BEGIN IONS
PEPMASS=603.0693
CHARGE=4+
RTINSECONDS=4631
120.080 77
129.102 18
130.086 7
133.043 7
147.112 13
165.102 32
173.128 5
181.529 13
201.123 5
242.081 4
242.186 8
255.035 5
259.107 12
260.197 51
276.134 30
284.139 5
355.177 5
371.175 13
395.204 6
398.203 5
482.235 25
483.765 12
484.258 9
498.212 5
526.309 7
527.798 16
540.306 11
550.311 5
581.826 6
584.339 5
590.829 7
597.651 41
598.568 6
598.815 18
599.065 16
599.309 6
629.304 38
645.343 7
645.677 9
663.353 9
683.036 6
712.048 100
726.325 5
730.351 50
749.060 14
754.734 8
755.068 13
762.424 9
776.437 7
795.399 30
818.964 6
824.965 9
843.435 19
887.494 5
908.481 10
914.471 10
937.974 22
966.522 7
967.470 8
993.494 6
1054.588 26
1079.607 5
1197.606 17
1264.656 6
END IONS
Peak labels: 120.080 [immonium F] | 129.102 [y1-H2O] | 130.086 [y1-NH3] | 133.043 [immonium C(cam)] | 147.112 [y1] | 173.128 [int(SL-CO)] | 201.123 [int(SL)] | 242.186 [y2-H2O] | 259.107 [b2-NH3] | 260.197 [y2] | 276.134 [b2] | 498.212 [int(SLC(cam)H)] | 527.798 [y9(2+)] | 584.339 [y10(2+)] | 598.568 [p-H2O(4+)] | 598.815 [p-NH3(4+)] | 599.065 [p-NH3(4+) iso1] | 645.343 [y16(3+)] | 645.677 [y16(3+) iso1] | 683.036 [y17(3+)] | 712.048 [y18(3+)] | 754.734 [y19(3+)] | 755.068 [y19(3+) iso1] | 762.424 [y13(2+)] | 818.964 [y14(2+)] | 887.494 [y15(2+)] | 1054.588 [y9]
Leading candidate: FQSLC(cam)HLDLQLPSLRPEDLK [99%]
Molecular formula: C107H173N29O32S
Calculated monoisotopic mass: 2408.2522 Da
Precursor neutral mass: 2408.248 Da
Order not fixed by the main ion series: D8-Q10, P12-D18
Looks chimeric with: C(cam)PLLKPWALTFSYGR (3+), giving 371.175 [b3] | 395.204 [y3] | 482.235 [y4] | 484.258 [b4] | 629.304 [y5] | 730.351 [y6] | 843.435 [y7] | 914.471 [y8] | 966.522 [b8] | 1079.607 [b9] | 1197.606 [y10]

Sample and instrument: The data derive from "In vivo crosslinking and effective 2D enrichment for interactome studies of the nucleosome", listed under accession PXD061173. Derived from Homo sapiens. Sample details: strain: K562; material: whole cells; treatment: in vivo crosslinking with DSBSO; dose: 2 mM DSBSO; extract: DBCO bead affinity enrichment of crosslinked peptides, size exclusion fractionation; fraction: SEC fraction 9. Cleaved with trypsin. MS instrument: Orbitrap Eclipse | fragmentation: HCD.